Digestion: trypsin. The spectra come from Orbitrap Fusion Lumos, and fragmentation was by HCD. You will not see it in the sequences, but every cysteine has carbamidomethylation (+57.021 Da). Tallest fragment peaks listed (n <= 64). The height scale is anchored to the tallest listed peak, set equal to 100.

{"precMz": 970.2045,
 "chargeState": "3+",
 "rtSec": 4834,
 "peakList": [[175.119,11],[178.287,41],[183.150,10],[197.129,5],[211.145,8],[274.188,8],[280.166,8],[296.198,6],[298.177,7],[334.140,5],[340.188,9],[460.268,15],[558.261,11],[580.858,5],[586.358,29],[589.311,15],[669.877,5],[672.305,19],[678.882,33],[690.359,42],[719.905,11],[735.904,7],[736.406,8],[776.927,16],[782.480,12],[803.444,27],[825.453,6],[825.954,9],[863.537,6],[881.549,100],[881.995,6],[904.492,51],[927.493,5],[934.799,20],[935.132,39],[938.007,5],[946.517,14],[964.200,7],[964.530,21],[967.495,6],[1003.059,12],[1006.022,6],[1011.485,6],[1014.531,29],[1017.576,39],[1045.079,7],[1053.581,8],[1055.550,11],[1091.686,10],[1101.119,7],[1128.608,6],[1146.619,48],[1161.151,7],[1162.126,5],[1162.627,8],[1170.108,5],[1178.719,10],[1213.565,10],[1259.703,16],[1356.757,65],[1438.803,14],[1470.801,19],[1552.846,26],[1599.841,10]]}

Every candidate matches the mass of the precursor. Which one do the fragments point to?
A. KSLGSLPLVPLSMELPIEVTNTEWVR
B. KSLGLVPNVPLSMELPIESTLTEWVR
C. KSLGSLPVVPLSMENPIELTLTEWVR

The answer is C. The matched b and y ions number 7 for A, 9 for B and 31 for C.

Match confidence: firm, 99%
Identified fragments: 175.119 -> y1+; 274.188 -> y2+; 460.268 -> y3+; 589.311 -> y4+; 690.359 -> y5+; 803.444 -> y6+; 904.492 -> y7+; 1017.576 -> y8+; 1146.619 -> y9+; 1259.703 -> y10+; 1356.757 -> y11+; 678.882 -> y11++; 1470.801 -> y12+; 735.904 -> y12++; 1599.841 -> y13+; 1014.531 -> y17++; 1162.126 -> y20++; 586.358 -> b6+; 782.480 -> b8+; 881.549 -> b9+; 1091.686 -> b11+; 1178.719 -> b12+; 1438.803 -> b14+; 719.905 -> b14++; 1552.846 -> b15+; 776.927 -> b15++; 825.453 -> b16++; 881.995 -> b17++; 946.517 -> b18++; 1003.059 -> b19++; 1053.581 -> b20++; 1128.608 -> y9-H2O+; 669.877 -> y11-H2O++; 1006.022 -> y17-NH3++; 1055.550 -> y18-NH3++; 863.537 -> b9-H2O+; 580.858 -> b12-H2O++; 938.007 -> b18-NH3++; 1045.079 -> b20-NH3++; 1101.119 -> b21-H2O++; 964.200 -> parent-H2O+++; 964.530 -> parent-NH3+++; 183.150 -> int. LP-CO; 197.129 -> int. PV; 211.145 -> int. LP; 280.166 -> int. SLP-H2O; 296.198 -> int. PVV; 298.177 -> int. SLP; 340.188 -> int. PIE; 558.261 -> int. PLSME; 672.305 -> int. PLSMEN; 736.406 -> y12++ M+1; 825.954 -> b16++ M+1; 1162.627 -> y20++ M+1